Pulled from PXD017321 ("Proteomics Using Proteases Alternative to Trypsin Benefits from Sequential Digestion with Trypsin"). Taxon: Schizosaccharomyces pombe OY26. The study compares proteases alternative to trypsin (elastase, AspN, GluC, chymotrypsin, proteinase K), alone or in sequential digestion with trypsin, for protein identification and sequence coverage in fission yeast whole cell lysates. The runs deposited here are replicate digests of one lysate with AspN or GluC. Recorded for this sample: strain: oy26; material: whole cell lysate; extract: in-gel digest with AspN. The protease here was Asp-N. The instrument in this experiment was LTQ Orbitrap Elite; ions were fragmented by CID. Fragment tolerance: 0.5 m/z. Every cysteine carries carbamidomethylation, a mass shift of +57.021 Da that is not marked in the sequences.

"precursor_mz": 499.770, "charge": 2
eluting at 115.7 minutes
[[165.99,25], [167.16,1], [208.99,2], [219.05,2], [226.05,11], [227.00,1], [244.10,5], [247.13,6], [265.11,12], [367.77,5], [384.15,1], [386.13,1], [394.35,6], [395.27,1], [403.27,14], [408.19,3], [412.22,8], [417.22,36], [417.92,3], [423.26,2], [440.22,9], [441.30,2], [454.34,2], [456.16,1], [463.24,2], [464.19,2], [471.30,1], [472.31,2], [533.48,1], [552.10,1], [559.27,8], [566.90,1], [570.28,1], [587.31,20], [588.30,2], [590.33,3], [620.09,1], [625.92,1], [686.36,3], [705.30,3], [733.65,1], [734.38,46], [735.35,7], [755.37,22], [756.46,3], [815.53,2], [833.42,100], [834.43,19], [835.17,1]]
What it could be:
#1 DKPVFFVF	0.99
PTMs: none; Intensity explained: 82%; From protein: Fructose-bisphosphate aldolase (fba1, P36580); Location: 256-263; Peptide ends: one end was not made by the enzyme; Residues the ladder does not order: D1-K2, P3-V4
Interpreted peaks: 165.99 [y_1+], 226.05 [b_2-H2O+], 244.10 [b_2+], 247.13 [y_2-H2O+], 265.11 [y_2+], 367.77 [b_6++], 412.22 [y_3+], 417.22 [b_7++], 423.26 [b_4-NH3+], 440.22 [b_4+], 441.30 [b_4+ isotope], 587.31 [b_5+], 588.30 [b_5+ isotope], 734.38 [b_6+], 735.35 [b_6+ isotope], 755.37 [y_6+], 756.46 [y_6+ isotope], 833.42 [b_7+], 834.43 [b_7+ isotope]